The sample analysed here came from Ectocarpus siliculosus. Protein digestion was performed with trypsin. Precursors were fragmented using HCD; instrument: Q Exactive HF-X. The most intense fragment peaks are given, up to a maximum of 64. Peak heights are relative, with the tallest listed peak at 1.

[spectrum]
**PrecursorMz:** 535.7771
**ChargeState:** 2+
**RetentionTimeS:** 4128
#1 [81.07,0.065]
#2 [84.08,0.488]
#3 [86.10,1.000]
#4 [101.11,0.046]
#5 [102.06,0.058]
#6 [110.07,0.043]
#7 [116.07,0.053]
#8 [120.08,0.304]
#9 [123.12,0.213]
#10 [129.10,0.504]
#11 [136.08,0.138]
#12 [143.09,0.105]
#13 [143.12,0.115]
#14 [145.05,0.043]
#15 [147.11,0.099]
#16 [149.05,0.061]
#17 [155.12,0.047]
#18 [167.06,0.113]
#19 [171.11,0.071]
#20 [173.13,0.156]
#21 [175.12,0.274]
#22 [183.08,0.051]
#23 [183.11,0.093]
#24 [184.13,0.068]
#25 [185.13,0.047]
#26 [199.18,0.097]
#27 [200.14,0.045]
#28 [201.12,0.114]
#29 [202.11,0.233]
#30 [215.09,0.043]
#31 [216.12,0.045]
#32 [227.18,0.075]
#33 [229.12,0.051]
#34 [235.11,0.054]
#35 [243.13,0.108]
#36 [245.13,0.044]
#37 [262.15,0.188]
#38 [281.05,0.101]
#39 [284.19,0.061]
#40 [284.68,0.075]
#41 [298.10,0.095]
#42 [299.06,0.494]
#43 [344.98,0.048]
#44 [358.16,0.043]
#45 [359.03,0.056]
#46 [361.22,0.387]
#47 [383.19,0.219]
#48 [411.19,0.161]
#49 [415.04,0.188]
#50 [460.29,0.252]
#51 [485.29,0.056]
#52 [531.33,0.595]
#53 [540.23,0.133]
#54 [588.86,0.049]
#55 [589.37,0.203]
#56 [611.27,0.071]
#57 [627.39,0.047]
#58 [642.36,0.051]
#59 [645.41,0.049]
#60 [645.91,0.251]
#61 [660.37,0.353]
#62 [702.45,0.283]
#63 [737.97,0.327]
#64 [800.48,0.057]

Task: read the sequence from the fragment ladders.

The 2+ precursor at m/z 535.7771 corresponds to a neutral mass of 1069.540 Da.

y ladder as read from the C-terminus, with water plus a proton (19.018) as the base:
y1 175.12: +156.10 = R
y2 262.15: +87.03 = S
y3 361.22: +99.07 = V
y4 460.29: +99.07 = V
y5 531.33: +71.04 = A
y6 660.37: +129.04 = E
Remainder from the last y ion to MH+: 410.18 = residues left unassigned

In the b series, reading runs from the N-terminus and begins at a proton (1.007):
b ion 183.08: +182.07 = residues left unassigned
b ion 298.10: +115.02 = D
b ion 411.19: +113.09 = L/I
b ion 540.23: +129.04 = E
b ion 611.27: +71.04 = A

Putting the steps together: [182.07 Da]DLEAVVSR. This is not a full sequence. Mass does not tell L from I, so L stands for either.

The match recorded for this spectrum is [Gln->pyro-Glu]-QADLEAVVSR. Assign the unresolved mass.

182.07 Da is [Gln->pyro-Glu]-QA, whose residues add up to 182.069.
The whole peptide comes to 1069.540 Da, against 1069.540 measured.

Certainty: 99%
Fragment ions: 86.10 (Imm-L/I), 102.06 (Imm-E), 175.12 (y1), 183.08 (b2), 245.13 (y2-NH3), 262.15 (y2), 298.10 (b3), 358.16 (int DLE), 361.22 (y3), 383.19 (a4), 411.19 (b4), 460.29 (y4), 531.33 (y5), 540.23 (b5), 611.27 (b6), 642.36 (y6-H2O), 660.37 (y6)